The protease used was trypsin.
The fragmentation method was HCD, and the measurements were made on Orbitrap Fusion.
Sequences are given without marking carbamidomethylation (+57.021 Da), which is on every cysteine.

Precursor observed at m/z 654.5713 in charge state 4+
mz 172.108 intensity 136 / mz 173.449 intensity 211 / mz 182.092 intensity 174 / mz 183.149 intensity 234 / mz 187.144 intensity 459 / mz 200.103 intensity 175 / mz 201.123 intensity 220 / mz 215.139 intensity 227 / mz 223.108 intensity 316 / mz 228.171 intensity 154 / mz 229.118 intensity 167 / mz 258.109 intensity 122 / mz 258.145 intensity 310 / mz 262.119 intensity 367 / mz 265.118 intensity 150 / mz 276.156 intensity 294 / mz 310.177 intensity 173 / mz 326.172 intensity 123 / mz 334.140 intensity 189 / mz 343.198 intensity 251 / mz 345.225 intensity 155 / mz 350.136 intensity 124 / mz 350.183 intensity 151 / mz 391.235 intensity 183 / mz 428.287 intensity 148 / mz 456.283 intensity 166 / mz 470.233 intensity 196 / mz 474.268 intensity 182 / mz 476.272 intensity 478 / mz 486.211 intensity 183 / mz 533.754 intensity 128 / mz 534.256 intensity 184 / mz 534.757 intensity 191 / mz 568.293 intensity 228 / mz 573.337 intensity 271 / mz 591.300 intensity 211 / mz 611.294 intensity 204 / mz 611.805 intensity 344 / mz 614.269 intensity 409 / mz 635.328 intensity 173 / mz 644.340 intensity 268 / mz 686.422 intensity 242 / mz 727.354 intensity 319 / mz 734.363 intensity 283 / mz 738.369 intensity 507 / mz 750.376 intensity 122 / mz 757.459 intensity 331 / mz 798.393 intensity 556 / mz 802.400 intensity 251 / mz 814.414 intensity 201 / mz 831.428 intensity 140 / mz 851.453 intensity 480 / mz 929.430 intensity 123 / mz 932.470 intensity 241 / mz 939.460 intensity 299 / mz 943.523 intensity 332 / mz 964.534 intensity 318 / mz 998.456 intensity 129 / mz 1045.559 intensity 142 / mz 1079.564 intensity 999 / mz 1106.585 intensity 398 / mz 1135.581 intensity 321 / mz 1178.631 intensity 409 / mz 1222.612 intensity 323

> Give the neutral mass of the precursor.
M = (m/z − 1.00728) × 4 = 2614.256 Da.

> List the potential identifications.
YGGHAQLAMSYTISPVHTVEYYK
Certainty: 99%

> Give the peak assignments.
y2 310.18
y6 802.40
y7 939.46
y7++ 470.23
y9 1135.58
y9++ 568.29
y10 1222.61
y10++ 611.81
b5 486.21
b6 614.27
b7 727.35
b8 798.39
b9 929.43
b10-H2O 998.46
Looks chimeric with: KVDIIFDSIEK, 2+, precursor 653.87. Ions: b2 228.17, y2 276.16, b3 343.20, b4 456.28, y4 476.27, y5 591.30, y6 738.37, y7 851.45, y8 964.53, y9 1079.56, y10 1178.63